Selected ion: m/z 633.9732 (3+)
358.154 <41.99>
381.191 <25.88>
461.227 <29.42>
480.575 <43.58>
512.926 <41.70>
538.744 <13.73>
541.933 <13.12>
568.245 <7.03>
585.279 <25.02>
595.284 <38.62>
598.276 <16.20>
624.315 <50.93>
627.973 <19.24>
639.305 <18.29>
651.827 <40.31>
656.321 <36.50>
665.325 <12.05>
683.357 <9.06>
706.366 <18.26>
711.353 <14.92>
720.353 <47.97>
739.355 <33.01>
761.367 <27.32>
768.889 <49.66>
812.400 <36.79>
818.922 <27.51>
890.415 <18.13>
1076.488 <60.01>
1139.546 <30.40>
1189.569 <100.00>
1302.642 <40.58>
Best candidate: M(+31.99)LSPHILGEEHYNTAR (probable)
Modifications: dioxidation on M1
Formula: C81H126N24O27S
Monoisotopic mass: 1898.8945 Da
Cleavages seen: 9 of 15
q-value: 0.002
Precursor neutral mass: 1898.898 Da
Assignments: y5 (624.315), y6 (761.367), y6^2 (381.191), y7 (890.415), y9 (1076.488), y9^2 (538.744), y10 (1189.569), y10^2 (595.284), y11 (1302.642), y11^2 (651.827), y12^2 (720.353), y13^2 (768.889), y13^3 (512.926), y14^2 (812.400), y14^3 (541.933), b5 (598.276), b6 (711.353), b10 (1139.546), a6 (683.357), parent-H2O^3 (627.973)

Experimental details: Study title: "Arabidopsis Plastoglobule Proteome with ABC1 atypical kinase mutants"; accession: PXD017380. The sample comes from Arabidopsis thaliana. The sample: strain: Col-0; time: 2.5 weeks growth; medium: soil, 16 hour photoperiod. Digestion protease: trypsin. Mass spectrometer used: Q Exactive.